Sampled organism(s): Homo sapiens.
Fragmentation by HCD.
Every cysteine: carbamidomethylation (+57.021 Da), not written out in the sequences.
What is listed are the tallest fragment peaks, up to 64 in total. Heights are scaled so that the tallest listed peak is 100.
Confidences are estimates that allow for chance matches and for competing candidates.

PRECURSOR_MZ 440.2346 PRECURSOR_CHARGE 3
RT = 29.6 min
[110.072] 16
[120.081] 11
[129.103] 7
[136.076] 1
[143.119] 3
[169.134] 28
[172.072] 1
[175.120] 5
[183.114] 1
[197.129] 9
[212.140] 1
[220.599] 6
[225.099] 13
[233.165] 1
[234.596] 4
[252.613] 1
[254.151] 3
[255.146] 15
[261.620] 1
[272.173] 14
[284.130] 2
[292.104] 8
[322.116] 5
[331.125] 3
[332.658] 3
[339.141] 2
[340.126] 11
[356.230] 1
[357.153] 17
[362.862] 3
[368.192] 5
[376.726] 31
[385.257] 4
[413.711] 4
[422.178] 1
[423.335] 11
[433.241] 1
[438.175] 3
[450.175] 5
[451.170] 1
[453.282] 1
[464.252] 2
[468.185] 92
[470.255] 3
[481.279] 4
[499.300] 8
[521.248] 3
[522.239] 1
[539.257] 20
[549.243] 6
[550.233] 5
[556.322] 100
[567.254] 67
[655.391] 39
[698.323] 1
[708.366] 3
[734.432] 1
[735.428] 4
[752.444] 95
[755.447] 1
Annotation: y1 (175.12); y2 (272.17); y3 (385.26); y4 (499.30); y5 (556.32); y6 (655.39); y7 (752.44); y7^2 (376.73); b2 (225.10); b3 (340.13); b4 (468.19); b4^2 (234.60); b5 (567.25); b5^2 (284.13); b6^2 (332.66); y2-17 (255.15); b3-18 (322.12); b4-18 (450.18); b5-18 (549.24); a5 (539.26); int. VP-28 (169.13); int. GN (172.07); int. VP (197.13); int. PVG (254.15); int. SDQ (331.13); int. PVGN (368.19); int. PVGNI (481.28); H immonium (110.07)
First choice: HSDQVPVGNIPR
Match probability: 0.99
Competing matches: -
Modifications: none
Share of listed intensity explained: 84%
Bonds covered: 10 of 11
Stretches of unproven order: H1-S2